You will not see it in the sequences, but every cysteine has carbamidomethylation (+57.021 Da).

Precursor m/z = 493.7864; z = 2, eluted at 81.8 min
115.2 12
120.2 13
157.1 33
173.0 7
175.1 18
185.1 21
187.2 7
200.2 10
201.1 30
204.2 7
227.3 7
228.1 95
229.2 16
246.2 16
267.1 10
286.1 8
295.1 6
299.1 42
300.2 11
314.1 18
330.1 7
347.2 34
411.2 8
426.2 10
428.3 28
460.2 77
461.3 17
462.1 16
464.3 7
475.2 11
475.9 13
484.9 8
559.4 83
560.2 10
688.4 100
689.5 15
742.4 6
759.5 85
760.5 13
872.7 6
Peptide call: [Carbamyl]-ALAEVITAR (0.90)
Chemical formula: C42H75N13O14; Monoisotopic mass: 985.5556 Da; Bond coverage: 8 of 8; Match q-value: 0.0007; From protein: Orotate phosphoribosyltransferase (pyrE, A9VYY9); Protein positions: 51-59; Organism: Methylorubrum extorquens
Peak assignments:
175.1	y1 +R
246.2	y2 +A
347.2	y3 +T
460.2	y4 +I
559.4	y5 +V
688.4	y6 +E
759.5	y7 +A
872.7	y8 +L
228.1	b2 +[Carbamyl]-AL
299.1	b3 +A
428.3	b4 +E
157.1	y1-H2O
330.1	y3-NH3
742.4	y7-NH3
411.2	b4-NH3
200.2	a2
484.9	parent-H2O++
461.3	y4 isotope
560.2	y5 isotope
689.5	y6 isotope
760.5	y7 isotope

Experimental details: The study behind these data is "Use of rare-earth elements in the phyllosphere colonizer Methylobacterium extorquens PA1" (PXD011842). Taxon: Methylorubrum extorquens PA1. Experimental condition: strain: PA1; material: bacterial cells. The enzyme used for digestion was trypsin. Instrument and fragmentation method: Orbitrap Fusion, HCD. Fragments were measured at unit resolution, so match them within 0.5 m/z.